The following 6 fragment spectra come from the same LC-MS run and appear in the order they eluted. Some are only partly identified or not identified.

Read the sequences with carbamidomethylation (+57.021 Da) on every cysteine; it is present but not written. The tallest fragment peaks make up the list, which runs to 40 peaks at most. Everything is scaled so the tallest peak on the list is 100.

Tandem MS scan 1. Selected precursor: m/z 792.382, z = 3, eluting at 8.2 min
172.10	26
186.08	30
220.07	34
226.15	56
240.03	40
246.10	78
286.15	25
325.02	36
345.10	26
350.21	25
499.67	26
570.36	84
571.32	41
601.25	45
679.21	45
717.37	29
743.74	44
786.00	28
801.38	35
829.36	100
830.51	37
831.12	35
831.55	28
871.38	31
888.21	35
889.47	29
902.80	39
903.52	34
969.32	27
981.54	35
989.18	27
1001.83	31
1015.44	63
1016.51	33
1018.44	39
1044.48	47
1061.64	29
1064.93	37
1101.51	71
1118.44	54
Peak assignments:
b3(2+)	172.10
y2	246.10
b2	286.15
y3	345.10
y6	570.36
y6+i	571.32
b5	601.25
b13(2+)	679.21
b14(2+) or b22(3+)	743.74
parent-H2O(3+)	786.00
y8	801.38
b7	829.36
b7+i	830.51
y17(2+)	831.12
b17(2+)	902.80
b20(2+)	1015.44
b10	1044.48
b21(2+)	1064.93
b11	1101.51
Matches:
#1 ERGEEIDTGGGKQESCAPGAVVK selected as M+1	0.99
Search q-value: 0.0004; Species: Homo sapiens

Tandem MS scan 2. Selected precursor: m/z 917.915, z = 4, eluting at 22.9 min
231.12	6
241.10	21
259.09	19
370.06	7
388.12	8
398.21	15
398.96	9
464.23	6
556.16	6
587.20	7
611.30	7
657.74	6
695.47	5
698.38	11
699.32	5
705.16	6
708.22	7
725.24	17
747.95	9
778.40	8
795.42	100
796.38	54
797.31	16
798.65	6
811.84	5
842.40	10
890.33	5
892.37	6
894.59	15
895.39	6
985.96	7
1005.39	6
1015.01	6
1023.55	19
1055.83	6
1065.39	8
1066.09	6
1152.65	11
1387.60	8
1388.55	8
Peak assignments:
y7(2+)	398.21
y4	464.23
y5	611.30
y6	698.38
y6+i	699.32
y7-NH3	778.40
y7	795.42
y7+i	796.38
b17(2+)	842.40
y8	894.59
b20(2+)	985.96
y9	1023.55
y10	1152.65
b27(2+)	1387.60
Matches:
#1 KQEGPGQPKEQGSSSSAEASGTEEEEEVPSFTMGR selected as M+1	0.90
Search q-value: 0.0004; Species: Homo sapiens

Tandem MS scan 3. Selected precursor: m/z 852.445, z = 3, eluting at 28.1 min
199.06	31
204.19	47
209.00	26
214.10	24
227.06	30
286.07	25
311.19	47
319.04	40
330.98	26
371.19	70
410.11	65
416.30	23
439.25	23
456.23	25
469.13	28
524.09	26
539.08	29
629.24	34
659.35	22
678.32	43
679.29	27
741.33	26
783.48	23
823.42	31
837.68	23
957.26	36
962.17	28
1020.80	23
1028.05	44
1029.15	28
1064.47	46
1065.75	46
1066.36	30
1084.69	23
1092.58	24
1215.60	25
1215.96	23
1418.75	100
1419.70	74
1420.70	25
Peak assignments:
y2	204.19
a2	214.10
y3	319.04
b3	371.19
y6	678.32
y15(2+)	823.42
y19(2+)	1028.05
y10	1064.47
y20(2+)	1092.58
b11-H2O	1215.60
y13	1418.75
y13+i	1419.70
Matches:
#1 IKEEPVNVNIPEKTTALNNMDGK selected as M+1	0.90
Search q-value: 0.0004; Species: Homo sapiens

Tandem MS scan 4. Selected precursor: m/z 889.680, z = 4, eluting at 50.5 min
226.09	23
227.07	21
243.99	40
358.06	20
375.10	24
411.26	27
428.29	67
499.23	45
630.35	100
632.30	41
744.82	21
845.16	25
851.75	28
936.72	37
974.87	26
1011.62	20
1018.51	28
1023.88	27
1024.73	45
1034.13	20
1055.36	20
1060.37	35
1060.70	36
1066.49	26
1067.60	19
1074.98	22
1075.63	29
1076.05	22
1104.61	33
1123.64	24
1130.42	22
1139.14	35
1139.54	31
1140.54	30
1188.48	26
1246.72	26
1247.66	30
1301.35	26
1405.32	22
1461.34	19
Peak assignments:
y6	630.35
y27(3+)	1018.51
b18(2+)	1104.61
b10	1246.72
Matches:
#1 DEKERFDPTQFQDCIIQGLTETGTDLEAVAK selected as M+1	0.60
#2 another sequence or form	0.40

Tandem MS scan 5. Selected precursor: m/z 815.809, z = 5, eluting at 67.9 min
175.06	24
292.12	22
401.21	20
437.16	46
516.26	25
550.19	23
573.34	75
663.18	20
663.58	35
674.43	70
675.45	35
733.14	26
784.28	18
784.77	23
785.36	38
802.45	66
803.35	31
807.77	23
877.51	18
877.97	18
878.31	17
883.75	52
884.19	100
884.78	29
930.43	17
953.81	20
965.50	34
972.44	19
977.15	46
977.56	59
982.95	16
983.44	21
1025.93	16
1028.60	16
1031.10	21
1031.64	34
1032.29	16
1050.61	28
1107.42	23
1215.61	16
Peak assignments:
y1	175.06
y3	401.21
b4	437.16
y4	516.26
b5	550.19
y5	573.34
y6	674.43
y6+i	675.45
y7	802.45
y7+i	803.35
b24(3+)	884.19
b26(3+)	953.81
y8	965.50
b27(3+)	982.95
y10	1215.61
Matches:
#1 DIAHLEITALCPLRDVPSHSNHGDPLSYYQTGDIIR selected as M+1	0.90
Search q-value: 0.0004; Species: Homo sapiens

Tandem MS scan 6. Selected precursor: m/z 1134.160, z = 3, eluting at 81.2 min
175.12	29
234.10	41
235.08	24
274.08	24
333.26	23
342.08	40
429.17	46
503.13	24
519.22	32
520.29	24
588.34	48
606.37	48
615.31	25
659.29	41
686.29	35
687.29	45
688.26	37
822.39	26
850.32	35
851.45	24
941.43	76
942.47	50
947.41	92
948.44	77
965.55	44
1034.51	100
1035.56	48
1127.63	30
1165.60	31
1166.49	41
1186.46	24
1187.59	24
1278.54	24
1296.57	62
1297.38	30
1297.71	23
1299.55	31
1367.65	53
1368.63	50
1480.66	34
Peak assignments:
y2	234.10
y3	333.26
y4	519.22
b5	588.34
y5	606.37
b6	687.29
a7	822.39
y7 or b7	850.32
y8	947.41
b8	965.55
y9	1034.51
y9+i	1035.56
y10	1165.60
y11-H2O	1278.54
y11	1296.57
y11+i	1297.38
y12	1367.65
y12+i	1368.63
y13	1480.66
Matches:
#1 GNREMVYDCTSSSFDGIIAMMSPEDSWVSK selected as M+1	0.90
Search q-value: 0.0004; Species: Homo sapiens

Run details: Organism: Homo sapiens. Experimental condition: strain: U2OS; material: cell lysate immunoprecipitate; treatment: neocarzinostatin; time: 2 h; antibody: S2P-RNAPII; extract: immunoprecipitation, on-bead digestion. Digestion was done with trypsin. Instrument and fragmentation method: Orbitrap Fusion Lumos, HCD. MS2 resolution: low (0.5 m/z tolerance).